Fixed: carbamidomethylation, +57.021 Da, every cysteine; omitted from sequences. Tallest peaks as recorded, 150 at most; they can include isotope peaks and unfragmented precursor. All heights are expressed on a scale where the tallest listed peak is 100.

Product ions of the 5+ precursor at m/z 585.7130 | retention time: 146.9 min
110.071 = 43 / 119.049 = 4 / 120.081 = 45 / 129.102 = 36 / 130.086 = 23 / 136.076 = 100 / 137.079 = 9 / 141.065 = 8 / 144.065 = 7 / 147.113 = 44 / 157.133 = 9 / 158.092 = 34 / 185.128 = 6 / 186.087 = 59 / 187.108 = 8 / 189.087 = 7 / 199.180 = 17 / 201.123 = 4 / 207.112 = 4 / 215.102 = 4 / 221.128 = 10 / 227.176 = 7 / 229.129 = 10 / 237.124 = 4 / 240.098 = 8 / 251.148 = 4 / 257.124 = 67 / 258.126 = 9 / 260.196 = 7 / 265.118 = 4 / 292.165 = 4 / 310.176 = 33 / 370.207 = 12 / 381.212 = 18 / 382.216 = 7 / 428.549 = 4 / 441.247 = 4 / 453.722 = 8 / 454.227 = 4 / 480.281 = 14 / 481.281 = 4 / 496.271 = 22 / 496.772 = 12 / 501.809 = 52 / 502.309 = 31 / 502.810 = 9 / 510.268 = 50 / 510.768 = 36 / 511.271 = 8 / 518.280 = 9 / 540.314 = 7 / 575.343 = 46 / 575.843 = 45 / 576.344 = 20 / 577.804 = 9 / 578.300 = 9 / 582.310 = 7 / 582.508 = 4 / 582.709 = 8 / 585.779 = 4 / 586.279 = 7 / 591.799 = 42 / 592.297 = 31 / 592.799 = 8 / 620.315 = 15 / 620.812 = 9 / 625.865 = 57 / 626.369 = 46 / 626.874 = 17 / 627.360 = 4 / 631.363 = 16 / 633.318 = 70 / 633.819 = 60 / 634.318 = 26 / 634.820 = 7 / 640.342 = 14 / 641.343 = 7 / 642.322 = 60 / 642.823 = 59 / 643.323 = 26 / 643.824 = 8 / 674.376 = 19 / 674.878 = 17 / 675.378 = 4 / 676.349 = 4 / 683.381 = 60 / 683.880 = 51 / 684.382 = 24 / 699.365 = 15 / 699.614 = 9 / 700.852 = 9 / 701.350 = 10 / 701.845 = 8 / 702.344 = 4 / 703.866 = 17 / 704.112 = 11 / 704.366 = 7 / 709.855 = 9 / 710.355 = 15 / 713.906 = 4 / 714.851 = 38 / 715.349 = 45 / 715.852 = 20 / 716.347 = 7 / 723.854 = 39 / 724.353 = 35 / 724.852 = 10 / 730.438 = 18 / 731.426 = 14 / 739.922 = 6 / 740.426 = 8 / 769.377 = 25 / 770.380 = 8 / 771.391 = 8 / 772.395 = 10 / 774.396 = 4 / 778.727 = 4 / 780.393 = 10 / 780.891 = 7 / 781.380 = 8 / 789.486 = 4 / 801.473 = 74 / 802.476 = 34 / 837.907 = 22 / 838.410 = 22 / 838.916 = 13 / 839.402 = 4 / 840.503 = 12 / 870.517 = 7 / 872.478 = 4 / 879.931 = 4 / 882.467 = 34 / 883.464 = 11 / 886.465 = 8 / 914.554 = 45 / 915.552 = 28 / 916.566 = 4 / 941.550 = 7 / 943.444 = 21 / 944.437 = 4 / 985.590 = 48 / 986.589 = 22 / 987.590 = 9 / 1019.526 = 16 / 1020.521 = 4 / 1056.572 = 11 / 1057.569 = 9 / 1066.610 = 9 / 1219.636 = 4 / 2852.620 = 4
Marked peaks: y1 +K = 147.11 | y2 +Y = 310.18 | y3 +A = 381.21 | y4 +V = 480.28 | y7 +PVI = 789.49 | y9 2+ +GR = 501.81 | y10 2+ +F = 575.34 | y11 2+ +T = 625.87 | y12 2+ +D = 683.38 | y13 2+ +L = 739.92 | b2 +IS = 201.12 | b6 = 640.34 | b7 +E = 769.38 | b8 +L = 882.47 | b9 +H = 1019.53 | b9 2+ = 510.27 | b10 2+ +Y = 591.80 | b11 2+ +T = 642.32 | b11 3+ = 428.55 | b12 2+ +Y = 723.85 | b13 2+ +L = 780.39 | b14 2+ +D = 837.91 | y1-H2O = 129.10 | y1-NH3 = 130.09 | y2-H2O = 292.17 | y9-NH3 = 985.59 | y12-H2O 2+ = 674.38 | b11-H2O 2+ = 633.32 | b12-H2O 2+ = 714.85 | b13-H2O 2+ = 771.39 | parent-NH3 5+ = 582.31 | int. YT-CO = 237.12 | int. LH = 251.15 | int. YT = 265.12 | imm(H) = 110.07 | imm(F) = 120.08 | imm(Y) = 136.08 | imm(Y) isotope = 137.08 | y3 isotope = 382.22 | y4 isotope = 481.28 | y9 2+ isotope = 502.31 | y9 2+ 2nd isotope = 502.81 | b9 2+ isotope = 510.77 | b9 2+ 2nd isotope = 511.27 | y10 2+ isotope = 575.84 | y10 2+ 2nd isotope = 576.34 | parent-NH3 5+ isotope = 582.51 | parent-NH3 5+ 2nd isotope = 582.71 | b10 2+ isotope = 592.30 | b10 2+ 2nd isotope = 592.80 | y11 2+ isotope = 626.37 | y11 2+ 2nd isotope = 626.87 | b11-H2O 2+ isotope = 633.82 | b11-H2O 2+ 2nd isotope = 634.32 | b11-H2O 2+ 3rd isotope = 634.82 | b6 isotope = 641.34 | b11 2+ isotope = 642.82 | b11 2+ 2nd isotope = 643.32 | b11 2+ 3rd isotope = 643.82 | y12-H2O 2+ isotope = 674.88 | y12-H2O 2+ 2nd isotope = 675.38 | y12 2+ isotope = 683.88 | y12 2+ 2nd isotope = 684.38 | b12-H2O 2+ isotope = 715.35 | b12-H2O 2+ 2nd isotope = 715.85 | b12-H2O 2+ 3rd isotope = 716.35 | b12 2+ isotope = 724.35 | b12 2+ 2nd isotope = 724.85 | y13 2+ isotope = 740.43 | b7 isotope = 770.38 | b13 2+ isotope = 780.89 | b14 2+ isotope = 838.41 | b14 2+ 2nd isotope = 838.92 | b8 isotope = 883.46 | y9-NH3 isotope = 986.59 | y9-NH3 2nd isotope = 987.59 | b9 isotope = 1020.52
First choice: ISRAPDELHYTYLDTFGRPVIVAYK
Conf.: firm
Could also be: n/a
Mods: none; Calculated monoisotopic mass: 2923.5232 Da; Precursor error: +1.8 ppm; Intensity explained: 68%; Cleavages seen: 17 of 24; From protein: Dolichyl-diphosphooligosaccharide--protein glycosyltransferase subunit 1 (RPN1, P04843); Protein's organism: Homo sapiens; Neutral mass: 2923.529 Da

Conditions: The sample derives from Homo sapiens. Conditions of this sample: method: Q Exactive, LC-MS/MS. Fragmentation technique: HCD.